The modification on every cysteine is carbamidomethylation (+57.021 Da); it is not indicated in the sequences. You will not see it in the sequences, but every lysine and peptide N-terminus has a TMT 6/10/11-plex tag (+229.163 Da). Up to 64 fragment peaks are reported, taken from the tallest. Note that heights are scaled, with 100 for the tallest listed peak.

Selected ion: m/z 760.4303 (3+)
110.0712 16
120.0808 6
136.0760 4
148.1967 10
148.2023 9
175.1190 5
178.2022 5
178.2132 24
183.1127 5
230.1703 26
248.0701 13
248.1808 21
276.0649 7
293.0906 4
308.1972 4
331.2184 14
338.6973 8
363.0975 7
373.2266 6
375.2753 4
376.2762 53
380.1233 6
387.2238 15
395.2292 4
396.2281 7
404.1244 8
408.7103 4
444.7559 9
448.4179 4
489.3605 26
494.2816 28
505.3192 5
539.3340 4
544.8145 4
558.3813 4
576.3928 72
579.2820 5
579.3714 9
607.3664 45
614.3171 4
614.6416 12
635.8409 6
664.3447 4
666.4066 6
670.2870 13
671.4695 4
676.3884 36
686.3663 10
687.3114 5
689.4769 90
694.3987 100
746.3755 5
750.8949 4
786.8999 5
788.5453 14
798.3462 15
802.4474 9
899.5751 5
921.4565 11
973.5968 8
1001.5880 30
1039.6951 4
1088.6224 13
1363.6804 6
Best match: TYISPPLSCDQVISLK - 99%
Elemental formula: C97[13C]8H173N21[15N]2O30S; Monoisotopic mass: 2278.2649 Da; Precursor mass error: +1.8 ppm; Explained intensity: 70%; Bonds covered: 12 of 15; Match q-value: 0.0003; Protein match: Albumin domain-containing protein (LOC101095098, A0ABI7XF01); Residues: 523-538; Precursor neutral mass: 2278.269 Da; Residues whose order the peaks leave open: P5-L7, C9-D10
Interpreted peaks: Y immonium at 136.0760 | tag ion at 230.1703 | internal SC at 248.0701 | internal CD at 276.0649 | internal PPL at 308.1972 | b1 at 331.2184 | internal SCD at 363.0975 | y1 at 376.2762 | internal ISPP at 395.2292 | internal CDQ at 404.1244 | y2 at 489.3605 | b2 at 494.2816 | y3-H2O at 558.3813 | y3 at 576.3928 | a3 at 579.3714 | b3 at 607.3664 | a4 at 666.4066 | internal PPLSCD at 670.2870 | y4-H2O at 671.4695 | b4-H2O at 676.3884 | y4 at 689.4769 | b4 at 694.3987 | y5 at 788.5453 | y6-NH3 at 899.5751 | a7 at 973.5968 | b7 at 1001.5880 | b8 at 1088.6224 | b10 at 1363.6804

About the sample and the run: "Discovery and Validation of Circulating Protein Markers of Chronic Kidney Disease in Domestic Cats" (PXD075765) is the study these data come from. Sample from Felis catus. The study sought serum protein biomarkers for early detection of chronic kidney disease in domestic cats. Serum from cats with chronic kidney disease and healthy control cats was profiled by shotgun proteomics in two independent cohorts. Automated serum protein digestion on a liquid handler; nano RP-LC (C18, 50 cm, 180 min) on Orbitrap Fusion Lumos, positive DDA with HCD; cohort 2 used Vanquish Neo and FAIMS Pro (CV -45/-60/-75 V). The protease here was trypsin. Instrument = Orbitrap Fusion Lumos.